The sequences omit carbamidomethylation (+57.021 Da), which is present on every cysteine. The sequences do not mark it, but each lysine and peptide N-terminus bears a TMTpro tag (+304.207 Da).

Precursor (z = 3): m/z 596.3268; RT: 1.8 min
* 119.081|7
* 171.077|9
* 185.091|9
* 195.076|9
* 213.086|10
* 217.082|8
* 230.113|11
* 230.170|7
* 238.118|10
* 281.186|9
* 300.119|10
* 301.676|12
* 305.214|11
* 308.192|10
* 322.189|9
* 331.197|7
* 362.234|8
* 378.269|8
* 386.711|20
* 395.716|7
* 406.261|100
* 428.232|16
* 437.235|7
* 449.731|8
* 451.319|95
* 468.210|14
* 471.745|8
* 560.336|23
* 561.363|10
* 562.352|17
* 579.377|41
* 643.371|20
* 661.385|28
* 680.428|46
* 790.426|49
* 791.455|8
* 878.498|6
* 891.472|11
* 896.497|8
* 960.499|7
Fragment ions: 451.319 (y1 +K) | 579.377 (y2 +Q) | 680.428 (y3 +T) | 896.497 (y5 +SE) | 406.261 (b1 +T) | 560.336 (b3 +PG) | 661.385 (b4 +T) | 790.426 (b5 +E) | 891.472 (b6 +T) | 562.352 (y2-NH3) | 791.455 (y4-H2O) | 643.371 (b4-H2O) | 960.499 (b7-H2O) | 378.269 (a1) | 217.082 (int(SE)) | 230.113 (int(TQ)) | 305.214 (cleaved tag)
Peptide candidates:
1. TPGTETSETQK | confident
Mods: only the fixed ones; Calculated monoisotopic mass: 1785.9606 Da; Intensity explained: 69%; Observed mass: 1785.959 Da; Specificity: one end was not made by the enzyme; Order not fixed by the main ion series: P2-G3, S7-E8

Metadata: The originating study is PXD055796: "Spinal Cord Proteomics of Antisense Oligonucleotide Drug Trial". The sample derives from Homo sapiens. Sample details: run type: fraction series; material: spinal cord tissue; extract: high-pH reversed-phase peptide fraction; fraction: 58. Protease used: trypsin. The fragmentation method was HCD, and the measurements were made on Orbitrap Astral.